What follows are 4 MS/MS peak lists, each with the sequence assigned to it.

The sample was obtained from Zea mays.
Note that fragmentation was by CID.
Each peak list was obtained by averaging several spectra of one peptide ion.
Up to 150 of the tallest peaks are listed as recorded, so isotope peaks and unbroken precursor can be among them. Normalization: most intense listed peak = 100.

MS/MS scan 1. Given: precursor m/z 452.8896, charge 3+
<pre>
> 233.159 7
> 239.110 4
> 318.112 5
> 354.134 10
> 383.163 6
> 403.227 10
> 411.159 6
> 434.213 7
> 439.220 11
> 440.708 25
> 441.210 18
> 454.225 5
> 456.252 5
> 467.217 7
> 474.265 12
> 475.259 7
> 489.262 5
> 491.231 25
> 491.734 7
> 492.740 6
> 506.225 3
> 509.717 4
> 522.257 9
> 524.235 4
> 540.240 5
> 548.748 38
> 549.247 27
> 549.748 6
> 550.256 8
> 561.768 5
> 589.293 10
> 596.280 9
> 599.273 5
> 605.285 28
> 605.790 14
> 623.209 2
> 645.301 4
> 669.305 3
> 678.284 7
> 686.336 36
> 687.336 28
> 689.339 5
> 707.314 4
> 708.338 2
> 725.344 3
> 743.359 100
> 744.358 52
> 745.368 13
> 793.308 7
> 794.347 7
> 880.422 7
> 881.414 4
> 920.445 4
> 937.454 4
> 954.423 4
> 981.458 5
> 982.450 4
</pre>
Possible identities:
#1 FIDTHGPDALDR - near certain
Fragment annotation: 403.227 (y3) | 474.265 (y4) | 589.293 (y5) | 686.336 (y6) | 743.359 (y7) | 880.422 (y8) | 440.708 (y8^2+) | 981.458 (y9) | 491.231 (y9^2+) | 548.748 (y10^2+) | 605.285 (y11^2+) | 954.423 (b9) | 456.252 (y4-H2O) | 669.305 (y6-NH3) | 725.344 (y7-H2O) | 540.240 (y10-NH3^2+) | 596.280 (b5-H2O) | 233.159 (a2) | 239.110 (TH internal) | 354.134 (DTH internal) | 411.159 (DTHG internal) | 467.217 (IDTH internal) | 441.210 (y8^2+ isotope) | 491.734 (y9^2+ isotope) | 549.247 (y10^2+ isotope) | 549.748 (y10^2+ 2nd isotope) | 550.256 (y10^2+ 3rd isotope) | 605.790 (y11^2+ isotope) | 687.336 (y6 isotope) | 744.358 (y7 isotope) | 745.368 (y7 2nd isotope) | 881.414 (y8 isotope) | 982.450 (y9 isotope)

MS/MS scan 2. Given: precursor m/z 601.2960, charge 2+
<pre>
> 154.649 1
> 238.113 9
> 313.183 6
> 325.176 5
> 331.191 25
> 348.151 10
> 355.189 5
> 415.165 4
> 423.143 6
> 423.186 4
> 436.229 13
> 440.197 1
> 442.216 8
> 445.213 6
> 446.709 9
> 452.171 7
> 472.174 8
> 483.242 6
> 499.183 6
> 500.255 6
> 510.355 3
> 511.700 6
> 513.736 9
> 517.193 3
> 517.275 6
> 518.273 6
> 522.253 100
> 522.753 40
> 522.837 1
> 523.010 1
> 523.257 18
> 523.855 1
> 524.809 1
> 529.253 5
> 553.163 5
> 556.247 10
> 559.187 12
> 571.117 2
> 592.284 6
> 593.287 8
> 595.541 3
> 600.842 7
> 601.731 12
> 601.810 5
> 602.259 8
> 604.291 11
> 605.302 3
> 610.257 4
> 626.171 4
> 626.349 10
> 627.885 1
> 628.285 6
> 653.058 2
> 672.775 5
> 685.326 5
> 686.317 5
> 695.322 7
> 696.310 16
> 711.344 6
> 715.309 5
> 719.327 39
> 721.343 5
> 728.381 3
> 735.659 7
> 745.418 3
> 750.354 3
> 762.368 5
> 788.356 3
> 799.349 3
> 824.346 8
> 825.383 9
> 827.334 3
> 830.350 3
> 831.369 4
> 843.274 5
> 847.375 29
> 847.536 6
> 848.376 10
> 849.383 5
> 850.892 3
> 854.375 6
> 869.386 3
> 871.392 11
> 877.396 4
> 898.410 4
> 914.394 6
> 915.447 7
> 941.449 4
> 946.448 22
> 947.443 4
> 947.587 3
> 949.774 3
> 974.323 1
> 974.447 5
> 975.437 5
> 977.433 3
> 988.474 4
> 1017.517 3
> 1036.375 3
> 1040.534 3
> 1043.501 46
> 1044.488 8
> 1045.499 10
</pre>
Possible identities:
#1 GTPVQDSWPSK - near certain
Fragment annotation: 331.191 (y3) | 517.275 (y4) | 604.291 (y5) | 719.327 (y6) | 847.375 (y7) | 946.448 (y8) | 1043.501 (y9) | 522.253 (y9^2+) | 355.189 (b4) | 483.242 (b5) | 685.326 (b7) | 871.392 (b8) | 313.183 (y3-H2O) | 500.255 (y4-NH3) | 830.350 (y7-NH3) | 513.736 (y9-NH3^2+) | 238.113 (b3-H2O) | 854.375 (b8-NH3) | 592.284 (precursor-H2O^2+) | 517.193 (QDSW internal) | 522.753 (y9^2+ isotope) | 523.257 (y9^2+ 2nd isotope) | 605.302 (y5 isotope) | 848.376 (y7 isotope) | 849.383 (y7 2nd isotope) | 947.443 (y8 isotope) | 1044.488 (y9 isotope) | 1045.499 (y9 2nd isotope)

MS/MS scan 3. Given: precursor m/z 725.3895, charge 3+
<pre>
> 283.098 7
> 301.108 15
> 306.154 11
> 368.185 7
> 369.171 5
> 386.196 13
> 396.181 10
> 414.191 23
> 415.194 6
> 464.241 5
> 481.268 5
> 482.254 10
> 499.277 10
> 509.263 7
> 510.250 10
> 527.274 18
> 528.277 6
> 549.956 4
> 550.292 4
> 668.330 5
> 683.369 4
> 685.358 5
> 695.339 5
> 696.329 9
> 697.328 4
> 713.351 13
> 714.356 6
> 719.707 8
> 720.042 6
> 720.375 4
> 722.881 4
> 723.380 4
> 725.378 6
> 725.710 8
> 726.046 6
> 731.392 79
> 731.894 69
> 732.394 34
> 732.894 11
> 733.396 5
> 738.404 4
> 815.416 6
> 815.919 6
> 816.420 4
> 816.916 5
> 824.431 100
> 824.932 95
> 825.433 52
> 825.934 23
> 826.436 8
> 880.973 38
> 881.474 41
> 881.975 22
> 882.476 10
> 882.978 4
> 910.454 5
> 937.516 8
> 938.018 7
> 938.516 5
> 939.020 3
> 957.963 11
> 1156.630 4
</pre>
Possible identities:
#1 EGNLIWPLLLDHVRPDMR - very likely
Fragment annotation: 306.154 (y2) | 910.454 (y7) | 731.392 (y12^2+) | 824.431 (y13^2+) | 880.973 (y14^2+) | 937.516 (y15^2+) | 301.108 (b3) | 414.191 (b4) | 527.274 (b5) | 713.351 (b6) | 722.881 (y12-NH3^2+) | 283.098 (b3-H2O) | 396.181 (b4-H2O) | 509.263 (b5-H2O) | 510.250 (b5-NH3) | 695.339 (b6-H2O) | 696.329 (b6-NH3) | 386.196 (a4) | 499.277 (a5) | 685.358 (a6) | 719.707 (precursor-NH3^3+) | 725.378 (precursor^3+) | 415.194 (b4 isotope) | 528.277 (b5 isotope) | 697.328 (b6-NH3 isotope) | 714.356 (b6 isotope) | 720.042 (precursor-NH3^3+ isotope) | 720.375 (precursor-NH3^3+ 2nd isotope) | 723.380 (y12-NH3^2+ isotope) | 725.710 (precursor^3+ isotope) | 726.046 (precursor^3+ 2nd isotope) | 731.894 (y12^2+ isotope) | 732.394 (y12^2+ 2nd isotope) | 732.894 (y12^2+ 3rd isotope) | 824.932 (y13^2+ isotope) | 825.433 (y13^2+ 2nd isotope) | 825.934 (y13^2+ 3rd isotope) | 881.474 (y14^2+ isotope) | 881.975 (y14^2+ 2nd isotope) | 882.476 (y14^2+ 3rd isotope) | 938.018 (y15^2+ isotope) | 938.516 (y15^2+ 2nd isotope) | 939.020 (y15^2+ 3rd isotope)

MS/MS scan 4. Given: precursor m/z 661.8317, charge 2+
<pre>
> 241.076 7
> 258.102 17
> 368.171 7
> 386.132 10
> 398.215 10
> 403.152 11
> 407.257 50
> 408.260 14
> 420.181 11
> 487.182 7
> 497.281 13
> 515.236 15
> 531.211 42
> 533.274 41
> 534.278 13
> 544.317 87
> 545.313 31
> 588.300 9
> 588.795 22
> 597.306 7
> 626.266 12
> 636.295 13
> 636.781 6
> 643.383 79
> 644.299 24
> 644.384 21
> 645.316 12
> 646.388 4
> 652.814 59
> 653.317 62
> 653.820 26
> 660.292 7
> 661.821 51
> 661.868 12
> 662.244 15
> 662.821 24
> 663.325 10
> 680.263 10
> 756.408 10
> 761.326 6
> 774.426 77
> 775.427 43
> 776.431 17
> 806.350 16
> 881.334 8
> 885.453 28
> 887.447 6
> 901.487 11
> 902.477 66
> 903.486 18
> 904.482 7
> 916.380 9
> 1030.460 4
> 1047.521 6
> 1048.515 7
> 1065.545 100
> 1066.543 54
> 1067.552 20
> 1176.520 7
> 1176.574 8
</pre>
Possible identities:
#1 EQYQMVHFLK - near certain
Fragment annotation: 407.257 (y3) | 544.317 (y4) | 643.383 (y5) | 774.426 (y6) | 902.477 (y7) | 1065.545 (y8) | 533.274 (y8^2+) | 597.306 (y9^2+) | 258.102 (b2) | 680.263 (b5) | 916.380 (b7) | 1176.520 (b9) | 885.453 (y7-NH3) | 1048.515 (y8-NH3) | 1176.574 (y9-NH3) | 588.795 (y9-NH3^2+) | 241.076 (b2-NH3) | 403.152 (b3-H2O) | 531.211 (b4-H2O) | 761.326 (b6-H2O) | 652.814 (precursor-H2O^2+) | 653.317 (precursor-NH3^2+) | 661.821 (precursor^2+) | 368.171 (MVH internal) | 398.215 (HFL internal) | 420.181 (QYQ internal) | 497.281 (VHFL internal) | 515.236 (MVHF internal) | 408.260 (y3 isotope) | 545.313 (y4 isotope) | 644.384 (y5 isotope) | 653.820 (precursor-NH3^2+ isotope) | 775.427 (y6 isotope) | 776.431 (y6 2nd isotope) | 903.486 (y7 isotope) | 904.482 (y7 2nd isotope) | 1066.543 (y8 isotope) | 1067.552 (y8 2nd isotope)